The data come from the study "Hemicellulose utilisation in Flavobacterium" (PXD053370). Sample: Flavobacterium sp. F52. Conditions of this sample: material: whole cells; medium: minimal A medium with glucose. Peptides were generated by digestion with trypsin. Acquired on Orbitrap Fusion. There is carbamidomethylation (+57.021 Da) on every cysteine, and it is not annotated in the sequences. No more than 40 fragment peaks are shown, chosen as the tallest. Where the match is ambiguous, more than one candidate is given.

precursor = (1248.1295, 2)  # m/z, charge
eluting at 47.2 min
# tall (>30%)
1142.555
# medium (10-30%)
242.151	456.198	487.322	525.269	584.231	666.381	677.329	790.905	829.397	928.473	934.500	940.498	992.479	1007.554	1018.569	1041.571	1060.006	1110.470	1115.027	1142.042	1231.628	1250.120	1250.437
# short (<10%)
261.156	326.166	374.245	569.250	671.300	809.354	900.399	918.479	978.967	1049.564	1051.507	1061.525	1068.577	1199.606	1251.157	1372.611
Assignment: VIPIDQDFLYVAENEMMLINK
Certainty: good
PTMs: none
Formula: C113H179N25O34S2
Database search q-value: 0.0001
Order taken from the database: V1-I2, P3-Q6, D7-F8, Y10-E13, N14-M17, N20-K21
Assignments:
| m/z | ion |
|---|---|
| 261.156 | y2 |
| 374.245 | y3 |
| 487.322 | y4 |
| 992.479 | y8 |
| 1142.042 | y19^2 |
| 666.381 | b6 |
| 928.473 | b8 |
| 1041.571 | b9 |